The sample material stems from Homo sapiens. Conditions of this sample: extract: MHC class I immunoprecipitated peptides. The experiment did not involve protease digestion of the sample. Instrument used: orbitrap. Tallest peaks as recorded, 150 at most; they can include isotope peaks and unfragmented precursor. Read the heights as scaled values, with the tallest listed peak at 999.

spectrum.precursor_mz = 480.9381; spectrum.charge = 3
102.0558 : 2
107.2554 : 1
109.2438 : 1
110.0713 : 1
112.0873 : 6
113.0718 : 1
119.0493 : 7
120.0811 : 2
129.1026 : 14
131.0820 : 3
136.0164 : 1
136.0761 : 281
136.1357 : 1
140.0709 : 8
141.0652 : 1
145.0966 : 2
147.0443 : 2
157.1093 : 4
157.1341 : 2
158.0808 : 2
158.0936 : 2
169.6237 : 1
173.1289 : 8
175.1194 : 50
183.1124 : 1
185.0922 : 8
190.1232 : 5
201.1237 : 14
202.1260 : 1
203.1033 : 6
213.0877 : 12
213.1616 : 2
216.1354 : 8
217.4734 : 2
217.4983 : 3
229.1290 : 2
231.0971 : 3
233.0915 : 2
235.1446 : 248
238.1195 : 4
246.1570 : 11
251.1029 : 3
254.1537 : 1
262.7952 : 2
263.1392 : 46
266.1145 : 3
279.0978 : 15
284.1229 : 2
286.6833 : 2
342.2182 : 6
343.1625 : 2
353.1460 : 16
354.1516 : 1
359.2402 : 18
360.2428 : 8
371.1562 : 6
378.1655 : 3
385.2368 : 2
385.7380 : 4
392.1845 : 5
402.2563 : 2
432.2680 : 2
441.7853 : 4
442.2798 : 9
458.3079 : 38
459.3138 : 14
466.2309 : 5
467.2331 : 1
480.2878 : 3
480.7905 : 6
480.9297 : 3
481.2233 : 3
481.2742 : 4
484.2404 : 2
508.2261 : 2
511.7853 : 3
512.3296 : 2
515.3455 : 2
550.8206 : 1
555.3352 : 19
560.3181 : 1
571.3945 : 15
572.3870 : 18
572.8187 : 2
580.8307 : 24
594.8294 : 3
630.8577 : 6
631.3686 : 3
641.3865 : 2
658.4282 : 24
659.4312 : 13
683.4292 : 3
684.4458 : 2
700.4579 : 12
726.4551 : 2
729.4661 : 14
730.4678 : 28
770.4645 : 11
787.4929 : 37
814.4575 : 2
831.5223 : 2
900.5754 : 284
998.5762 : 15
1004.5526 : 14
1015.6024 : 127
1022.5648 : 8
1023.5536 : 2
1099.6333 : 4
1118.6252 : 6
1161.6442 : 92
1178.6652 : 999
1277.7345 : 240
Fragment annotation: 1178.6652 [y10], 900.5754 [y8], 136.0761 [immonium Y], 235.1446 [a2], 1277.7345 [y11], 1015.6024 [y9], 1161.6442 [y10-NH3], 175.1194 [y1], 263.1392 [b2], 787.4929 [y7], 580.8307 [y10-H2O²⁺], 555.3352 [y5-NH3], 998.5762 [y9-NH3], 279.0978 [int YD], 201.1237 [int LS], 700.4579 [y6], 770.4645 [y7-NH3], 442.2798 [y8-NH3²⁺], 173.1289 [int LS-CO], 216.1354 [int SK], 112.0873 [immonium R-NH3], 342.2182 [y6-NH3²⁺], 630.8577 [y11-NH3²⁺], 392.1845 [int YDL], 441.7853 [y8-H2O²⁺], 385.7380 [y7-NH3²⁺], 157.1093 [y1-H2O], 683.4292 [y6-NH3], 378.1655 [int VYD], 251.1029 [int YD-CO], 402.2563 [y3], 515.3455 [y4], 158.0936 [y1-NH3], 286.6833 [y5²⁺], 183.1124 [int LS-H2O], 202.1260 [int LS isotope]
Potential peptides: {"YVYDLSKGLARR": 0.99}
Modifications: none
Error: +2.8 ppm
Matched intensity: 86%
Backbone bonds with an ion: 10 of 11
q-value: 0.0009
Order not shown by the fragments: A10-R11